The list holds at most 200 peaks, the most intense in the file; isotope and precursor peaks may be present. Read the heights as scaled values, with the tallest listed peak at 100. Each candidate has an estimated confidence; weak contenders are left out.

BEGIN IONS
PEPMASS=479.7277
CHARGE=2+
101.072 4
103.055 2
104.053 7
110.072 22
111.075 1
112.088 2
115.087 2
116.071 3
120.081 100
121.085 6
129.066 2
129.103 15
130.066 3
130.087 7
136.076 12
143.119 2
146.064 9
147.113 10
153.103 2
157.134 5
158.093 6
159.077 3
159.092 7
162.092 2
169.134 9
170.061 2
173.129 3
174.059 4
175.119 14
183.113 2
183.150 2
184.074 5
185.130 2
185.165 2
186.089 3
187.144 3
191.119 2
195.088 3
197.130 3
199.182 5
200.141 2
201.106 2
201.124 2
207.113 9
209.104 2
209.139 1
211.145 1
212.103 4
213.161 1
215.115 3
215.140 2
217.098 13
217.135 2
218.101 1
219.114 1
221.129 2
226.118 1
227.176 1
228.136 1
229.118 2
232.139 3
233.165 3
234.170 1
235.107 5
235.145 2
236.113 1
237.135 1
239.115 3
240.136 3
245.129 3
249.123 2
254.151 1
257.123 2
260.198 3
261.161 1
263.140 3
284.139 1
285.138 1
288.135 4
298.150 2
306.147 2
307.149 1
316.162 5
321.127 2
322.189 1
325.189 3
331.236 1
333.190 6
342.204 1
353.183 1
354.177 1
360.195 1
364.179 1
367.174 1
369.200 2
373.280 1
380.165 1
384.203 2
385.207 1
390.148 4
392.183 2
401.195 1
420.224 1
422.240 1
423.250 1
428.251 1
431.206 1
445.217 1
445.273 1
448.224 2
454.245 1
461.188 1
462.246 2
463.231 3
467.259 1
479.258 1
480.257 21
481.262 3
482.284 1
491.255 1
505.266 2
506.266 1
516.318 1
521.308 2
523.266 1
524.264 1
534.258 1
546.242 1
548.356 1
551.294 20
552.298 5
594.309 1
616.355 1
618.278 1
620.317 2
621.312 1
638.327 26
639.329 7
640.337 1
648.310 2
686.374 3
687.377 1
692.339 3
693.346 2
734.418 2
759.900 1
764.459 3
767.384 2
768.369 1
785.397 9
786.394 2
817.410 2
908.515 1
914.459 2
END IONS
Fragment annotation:
y1 175.119
y2 232.139
y3 333.190
y5 551.294
y6 638.327
y7 785.397
b1 174.059
b2 321.127
y1-NH3 158.093
y2-NH3 215.115
y3-NH3 316.162
y4-H2O 462.246
y4-NH3 463.231
y6-H2O 620.317
y7-H2O 767.384
y7-NH3 768.369
b3-H2O 390.148
b4-H2O 461.188
a1 146.064
a3 380.165
SA internal 159.077
AF-CO internal 191.119
FS-CO internal 207.113
FS-H2O internal 217.098
AF internal 219.114
FT-CO internal 221.129
FS internal 235.107
FT internal 249.123
FSA-H2O internal 288.135
FSA internal 306.147
Imm-M 104.053
Imm-R-NH3 112.088
Imm-F 120.081
Imm-F M+1 121.085
FS-H2O internal M+1 218.101
FS internal M+1 236.113
FSA internal M+1 307.149
y5 M+1 552.298
y6 M+1 639.329
y6 M+2 640.337
y7 M+1 786.394
Interpretation: (ac)-MFSAFTGR
Match confidence: confident
Not ruled out: none in contention
PTMs: acetylation on the N-terminus; Formula: C43H63N11O12S; Matched intensity: 51%; Neutral mass: 957.441 Da

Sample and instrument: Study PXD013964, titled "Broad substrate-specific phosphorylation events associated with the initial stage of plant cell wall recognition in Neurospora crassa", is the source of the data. Sampled organism(s): Neurospora crassa. The sample: strain: FGSC 2489; genotype: wild type; medium: Vogel's salts, pre-grown on 2% sucrose; treatment: cellobiose; dose: 0.5%; time: 2 minute. Proteolytic enzyme: trypsin. MS/MS acquired on Q Exactive.